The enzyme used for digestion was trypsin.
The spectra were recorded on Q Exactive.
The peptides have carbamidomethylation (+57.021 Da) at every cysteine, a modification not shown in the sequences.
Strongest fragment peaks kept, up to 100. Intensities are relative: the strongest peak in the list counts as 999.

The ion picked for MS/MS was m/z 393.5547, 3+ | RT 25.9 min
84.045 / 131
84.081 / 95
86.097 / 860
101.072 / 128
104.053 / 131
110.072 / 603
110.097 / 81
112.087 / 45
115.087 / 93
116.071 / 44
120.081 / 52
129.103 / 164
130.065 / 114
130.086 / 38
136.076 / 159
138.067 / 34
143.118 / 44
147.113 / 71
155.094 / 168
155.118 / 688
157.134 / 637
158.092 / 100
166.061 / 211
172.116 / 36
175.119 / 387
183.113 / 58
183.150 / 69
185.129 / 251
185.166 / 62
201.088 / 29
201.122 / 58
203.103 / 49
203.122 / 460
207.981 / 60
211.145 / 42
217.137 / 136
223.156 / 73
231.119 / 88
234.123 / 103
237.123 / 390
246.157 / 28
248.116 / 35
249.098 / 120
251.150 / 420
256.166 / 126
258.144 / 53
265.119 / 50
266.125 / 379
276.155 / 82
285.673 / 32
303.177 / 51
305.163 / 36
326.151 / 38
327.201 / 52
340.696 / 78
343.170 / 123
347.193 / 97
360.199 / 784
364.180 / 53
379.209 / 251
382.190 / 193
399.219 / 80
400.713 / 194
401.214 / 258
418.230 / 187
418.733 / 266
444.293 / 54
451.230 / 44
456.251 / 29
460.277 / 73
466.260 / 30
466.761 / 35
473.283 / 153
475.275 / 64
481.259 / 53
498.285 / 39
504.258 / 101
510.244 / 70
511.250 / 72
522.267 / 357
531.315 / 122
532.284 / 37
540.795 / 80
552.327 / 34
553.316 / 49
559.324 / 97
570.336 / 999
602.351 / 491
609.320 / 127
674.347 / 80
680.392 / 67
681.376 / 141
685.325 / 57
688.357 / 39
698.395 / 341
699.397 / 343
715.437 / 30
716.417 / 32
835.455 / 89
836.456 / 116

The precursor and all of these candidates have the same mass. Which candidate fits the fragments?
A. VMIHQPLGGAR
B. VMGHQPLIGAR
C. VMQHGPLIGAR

The peptide is VMIHQPLGGAR (A).

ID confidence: almost certain, 99%
Fragment assignments:
84.045 Imm-Q-NH3
86.097 Imm-L/I
101.072 Imm-Q
104.053 Imm-M
110.072 Imm-H
112.087 Imm-R-NH3
158.092 y1-NH3
175.119 y1
203.122 a2
231.119 b2
246.157 y2
285.673 y6^2
303.177 y3
305.163 b5^2
343.170 y4-NH3
360.199 y4
379.209 IHQ internal
382.190 MIH internal
418.230 y8^2
466.260 y9-NH3^2
466.761 y9-NH3^2 13C
473.283 y5
481.259 b4
570.336 y6
609.320 b5
688.357 b6-H2O
698.395 y7
835.455 y8